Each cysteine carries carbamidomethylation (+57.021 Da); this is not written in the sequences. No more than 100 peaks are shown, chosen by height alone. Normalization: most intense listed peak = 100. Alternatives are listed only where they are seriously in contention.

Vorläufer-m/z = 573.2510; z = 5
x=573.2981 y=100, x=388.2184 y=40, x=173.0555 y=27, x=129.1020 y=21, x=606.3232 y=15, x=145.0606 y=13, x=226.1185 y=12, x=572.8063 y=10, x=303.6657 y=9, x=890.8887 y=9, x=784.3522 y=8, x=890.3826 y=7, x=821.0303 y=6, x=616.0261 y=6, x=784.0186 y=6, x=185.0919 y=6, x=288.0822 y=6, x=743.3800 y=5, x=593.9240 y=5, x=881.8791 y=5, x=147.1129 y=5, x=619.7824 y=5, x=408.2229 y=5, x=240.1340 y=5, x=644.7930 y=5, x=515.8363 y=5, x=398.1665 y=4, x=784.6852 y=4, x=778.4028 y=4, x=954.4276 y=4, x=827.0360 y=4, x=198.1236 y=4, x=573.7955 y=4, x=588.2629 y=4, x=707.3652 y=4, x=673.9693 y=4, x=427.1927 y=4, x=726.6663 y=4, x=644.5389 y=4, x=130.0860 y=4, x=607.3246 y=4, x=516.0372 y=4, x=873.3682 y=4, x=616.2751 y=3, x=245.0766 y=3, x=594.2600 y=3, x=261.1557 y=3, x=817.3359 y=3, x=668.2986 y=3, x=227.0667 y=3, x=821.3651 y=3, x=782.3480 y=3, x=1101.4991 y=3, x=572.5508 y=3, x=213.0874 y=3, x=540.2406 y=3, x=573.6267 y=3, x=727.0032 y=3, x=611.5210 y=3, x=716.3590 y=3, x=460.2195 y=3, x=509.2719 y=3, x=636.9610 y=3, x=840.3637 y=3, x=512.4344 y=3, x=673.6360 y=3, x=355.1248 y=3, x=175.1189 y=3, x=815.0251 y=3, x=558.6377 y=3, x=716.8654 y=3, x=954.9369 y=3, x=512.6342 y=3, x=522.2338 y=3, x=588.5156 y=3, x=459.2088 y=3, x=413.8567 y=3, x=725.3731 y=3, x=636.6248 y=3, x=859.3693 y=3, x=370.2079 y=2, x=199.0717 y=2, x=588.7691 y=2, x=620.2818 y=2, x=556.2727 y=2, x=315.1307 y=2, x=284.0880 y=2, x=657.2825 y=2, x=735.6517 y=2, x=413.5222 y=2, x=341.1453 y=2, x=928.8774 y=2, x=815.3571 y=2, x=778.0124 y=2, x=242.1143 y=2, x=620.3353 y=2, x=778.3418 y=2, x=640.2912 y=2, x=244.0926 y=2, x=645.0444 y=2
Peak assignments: y1 +K = 147.1129, y2 +N = 261.1557, y3 +F = 408.2229, y4 +T = 509.2719, y5 +P = 606.3232, y5 2+ = 303.6657, y6 +H = 743.3800, y9 +DQD = 1101.4991, y10 2+ +H = 619.7824, y10 3+ = 413.5222, y11 3+ +H = 459.2088, y13 2+ +TS = 782.3480, y15 2+ +TD = 890.3826, y15 3+ = 593.9240, y16 2+ +K = 954.4276, y16 3+ = 636.6248, y19 3+ +AAQ = 726.6663, y21 3+ +GD = 784.0186, y23 5+ +PQ = 515.8363, b1 +[Carbamyl]-E = 173.0555, b2 +D = 288.0822, y1-H2O = 129.1020, y1-NH3 = 130.0860, y6-H2O = 725.3731, y15-NH3 2+ = 881.8791, a1 = 145.0606, internal-GDA = 244.0926, internal-GDAA = 315.1307, internal-DPQ = 341.1453, internal-DPQG = 398.1665, internal-PTFN = 460.2195, internal-PQGDAA = 540.2406, y10 3+ 13C = 413.8567, y23 5+ 13C = 516.0372, y15 3+ 13C = 594.2600, y5 13C = 607.3246, y10 2+ 13C = 620.2818, y16 3+ 13C = 636.9610, y19 3+ 13C = 727.0032, y21 3+ 13C = 784.3522, y21 3+ 13C2 = 784.6852, y15 2+ 13C = 890.8887, y16 2+ 13C = 954.9369
Peptide: [Carbamyl]-EDPQGDAAQKTDTSHHDQDHPTFNK
Confidence: 0.99
Mods: carbamylation on the N-terminus
Monoisotopic mass: 2861.2237 Da
Intensity explained: 42%
Protein match: Alpha-1-antitrypsin (SERPINA1, P01009)
Protein positions: 25-49
Residues whose order the peaks leave open: P3-Q4, G5-D6, A7-Q9, T11-D12, T13-S14, D17-D19

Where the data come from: In terms of species, the sample is from Homo sapiens. Sample conditions: clinical group: histologically normal; time: fetal; material: testis; extract: basic reversed-phase peptide fractionation; method: basic reversed-phase fractionation, LTQ Orbitrap Elite; fraction: 02. Acquired with HCD fragmentation.